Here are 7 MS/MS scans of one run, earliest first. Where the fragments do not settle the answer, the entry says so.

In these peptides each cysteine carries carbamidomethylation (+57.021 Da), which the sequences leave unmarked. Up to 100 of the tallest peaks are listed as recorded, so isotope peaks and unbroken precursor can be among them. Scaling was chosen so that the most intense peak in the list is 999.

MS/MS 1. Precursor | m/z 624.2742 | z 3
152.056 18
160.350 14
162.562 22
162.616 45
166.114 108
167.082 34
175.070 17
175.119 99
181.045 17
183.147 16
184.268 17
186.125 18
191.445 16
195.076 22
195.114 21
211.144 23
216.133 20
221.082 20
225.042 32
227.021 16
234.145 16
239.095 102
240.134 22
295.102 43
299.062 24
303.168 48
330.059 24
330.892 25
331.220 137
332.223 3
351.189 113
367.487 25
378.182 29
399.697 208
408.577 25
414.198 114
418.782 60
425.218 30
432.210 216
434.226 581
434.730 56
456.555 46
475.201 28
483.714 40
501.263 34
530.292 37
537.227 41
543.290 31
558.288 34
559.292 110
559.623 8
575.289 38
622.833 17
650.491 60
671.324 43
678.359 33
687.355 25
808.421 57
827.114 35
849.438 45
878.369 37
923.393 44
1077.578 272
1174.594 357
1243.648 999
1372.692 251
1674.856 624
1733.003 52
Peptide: SSKEPS[+79.9663]PIPS[+79.9663]PSADRR - 0.98
Error: -0.8 ppm | Explained intensity: 32% | Source protein: Spectrin beta chain (LOC113110710, A0A6P6QAS1) | Neutral mass: 1869.801 Da
Marked peaks: 166.114 y2++, 175.070 b2, 175.119 y1, 303.168 b3, 331.220 y2, 332.223 y2 iso1, 351.189 y6++, 414.198 b4-H2O, 432.210 b4, 434.226 y8-H3PO4++, 434.730 y8-H3PO4++ iso1, 671.324 y12-H3PO4++, 808.421 b8-H3PO4, 1077.578 y10-H3PO4

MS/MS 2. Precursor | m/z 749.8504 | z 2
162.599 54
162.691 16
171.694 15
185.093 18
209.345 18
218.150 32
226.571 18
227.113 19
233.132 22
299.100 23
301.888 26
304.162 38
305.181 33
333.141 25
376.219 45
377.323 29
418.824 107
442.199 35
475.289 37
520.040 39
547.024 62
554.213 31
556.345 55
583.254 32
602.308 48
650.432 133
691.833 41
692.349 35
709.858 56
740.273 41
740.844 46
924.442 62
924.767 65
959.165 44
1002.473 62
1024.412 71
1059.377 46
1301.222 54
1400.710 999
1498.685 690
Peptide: S[+79.9663]RSDVDVNAVASAK - 0.45; alternatively SRS[+79.9663]DVDVNAVASAK - 0.45
The site of the modification is ambiguous.
Neutral mass: 1497.686 Da
Marked peaks under the best match: 218.150 y2, 305.181 y3, 376.219 y4, 475.289 y5, 740.273 b6, 740.844 parent-H2O++, 1024.412 b9, 1498.685 parent

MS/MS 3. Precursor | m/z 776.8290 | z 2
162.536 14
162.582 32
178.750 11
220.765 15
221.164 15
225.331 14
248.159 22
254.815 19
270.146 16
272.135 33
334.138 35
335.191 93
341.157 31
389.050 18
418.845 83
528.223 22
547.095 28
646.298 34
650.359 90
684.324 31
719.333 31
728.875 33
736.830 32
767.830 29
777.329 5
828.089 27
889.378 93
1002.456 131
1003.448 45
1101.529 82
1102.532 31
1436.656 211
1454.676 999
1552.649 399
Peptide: RDS[+79.9663]STEIFSDSTK - 0.55; alternatively RDSS[+79.9663]TEIFSDSTK - 0.20; alternatively RDSST[+79.9663]EIFSDSTK - 0.10
The site of the modification is ambiguous.
Neutral mass: 1551.643 Da
Marked peaks under the best match: 248.159 y2, 272.135 b2, 335.191 y3, 341.157 b3-H3PO4, 684.324 y6, 767.830 parent-H2O++, 1552.649 parent

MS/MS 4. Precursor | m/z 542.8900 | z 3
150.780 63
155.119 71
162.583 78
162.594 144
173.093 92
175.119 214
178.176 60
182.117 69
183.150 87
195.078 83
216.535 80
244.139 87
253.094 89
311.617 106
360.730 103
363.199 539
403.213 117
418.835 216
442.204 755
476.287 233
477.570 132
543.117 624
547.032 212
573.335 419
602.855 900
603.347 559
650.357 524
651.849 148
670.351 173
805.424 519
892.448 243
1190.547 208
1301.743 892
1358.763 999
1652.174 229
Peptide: RSS[+79.9663]EPSYS[+79.9663]PISTR - 0.80; alternatively RS[+79.9663]SEPSYS[+79.9663]PISTR - 0.15
The site of the modification is ambiguous.
Source protein: Chondroitin sulfate proteoglycan 5b isoform X1 (cspg5b, A0A6P6RIY3) | Neutral mass: 1625.648 Da
Marked peaks under the best match: 175.119 y1, 244.139 b2, 363.199 y3, 403.213 y7-H3PO4++, 442.204 b4-H3PO4, 476.287 y4, 573.335 y5, 805.424 y7-H3PO4, 892.448 y8-H3PO4

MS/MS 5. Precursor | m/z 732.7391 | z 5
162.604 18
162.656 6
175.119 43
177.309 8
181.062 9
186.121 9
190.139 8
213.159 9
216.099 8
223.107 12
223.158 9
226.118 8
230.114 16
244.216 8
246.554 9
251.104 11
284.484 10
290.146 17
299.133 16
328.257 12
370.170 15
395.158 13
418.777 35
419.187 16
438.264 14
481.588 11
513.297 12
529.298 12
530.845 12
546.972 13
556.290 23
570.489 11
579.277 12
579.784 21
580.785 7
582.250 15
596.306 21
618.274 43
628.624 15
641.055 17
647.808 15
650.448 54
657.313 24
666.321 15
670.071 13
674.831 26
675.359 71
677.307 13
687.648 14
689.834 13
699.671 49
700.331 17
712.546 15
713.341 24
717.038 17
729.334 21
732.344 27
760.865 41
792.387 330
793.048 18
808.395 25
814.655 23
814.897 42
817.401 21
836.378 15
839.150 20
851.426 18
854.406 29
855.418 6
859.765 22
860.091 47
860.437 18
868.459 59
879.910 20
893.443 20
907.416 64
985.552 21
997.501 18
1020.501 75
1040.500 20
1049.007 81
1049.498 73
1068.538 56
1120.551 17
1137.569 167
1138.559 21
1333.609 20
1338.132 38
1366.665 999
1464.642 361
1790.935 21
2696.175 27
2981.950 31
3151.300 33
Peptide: GSYSSQHTHPGPELRPLQS[+79.9663]PEHHIDPIYEDR - 0.80
Neutral mass: 3658.659 Da
Marked peaks: 175.119 y1, 290.146 y2, 395.158 b4, 419.187 y3, 579.277 y9++, 582.250 y4, 618.274 internal PIYED, 647.808 y10++, 729.334 parent-NH3^5, 760.865 y12++, 792.387 y6, 907.416 y7, 1020.501 y8, 1338.132 y22++

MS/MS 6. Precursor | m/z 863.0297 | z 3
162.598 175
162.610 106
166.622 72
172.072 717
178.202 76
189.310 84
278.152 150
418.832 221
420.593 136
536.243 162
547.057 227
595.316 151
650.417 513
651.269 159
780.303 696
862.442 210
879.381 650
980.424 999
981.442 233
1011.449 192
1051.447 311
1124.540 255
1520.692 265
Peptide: GNLPS[+79.9663]PALESSDSSNATVEDEEMK - 0.55; alternatively GNLPSPALESSDS[+79.9663]SNATVEDEEMK - 0.10; alternatively GNLPSPALES[+79.9663]SDSSNATVEDEEMK - 0.10; alternatively GNLPSPALESS[+79.9663]DSSNATVEDEEMK - 0.10
The site of the modification is ambiguous.
Source protein: calcium/calmodulin-dependent protein kinase (LOC113048876, A0A6P6K317) | Neutral mass: 2586.067 Da
Marked peaks under the best match: 172.072 b2, 278.152 y2, 536.243 y4, 651.269 y5, 780.303 y6, 879.381 y7, 980.424 y8, 1051.447 y9

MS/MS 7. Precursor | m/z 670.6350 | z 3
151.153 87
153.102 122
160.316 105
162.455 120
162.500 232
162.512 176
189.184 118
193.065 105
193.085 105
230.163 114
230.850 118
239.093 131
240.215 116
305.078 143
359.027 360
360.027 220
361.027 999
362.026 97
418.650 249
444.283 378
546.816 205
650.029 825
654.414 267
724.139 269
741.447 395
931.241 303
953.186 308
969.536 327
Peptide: S[+79.9663]SSFGSSSSFPMSPIPSIK - 0.10; alternatively SSSFGSSSS[+79.9663]FPMSPIPSIK - 0.10; alternatively SS[+79.9663]SFGSSSSFPMSPIPSIK - 0.10; alternatively SSS[+79.9663]FGSSSSFPMSPIPSIK - 0.10
The site of the modification is ambiguous.
Neutral mass: 2008.883 Da
Marked peaks under the best match: 444.283 y4, 654.414 y6, 741.447 y7, 969.536 y9

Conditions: Organism: Carassius carassius. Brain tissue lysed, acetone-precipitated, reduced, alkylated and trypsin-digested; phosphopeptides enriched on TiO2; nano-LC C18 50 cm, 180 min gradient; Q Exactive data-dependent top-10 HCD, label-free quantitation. Sample details: material: brain; extract: phosphopeptides (TiO2 enrichment). Protein cleavage by trypsin. Data acquired on Q Exactive.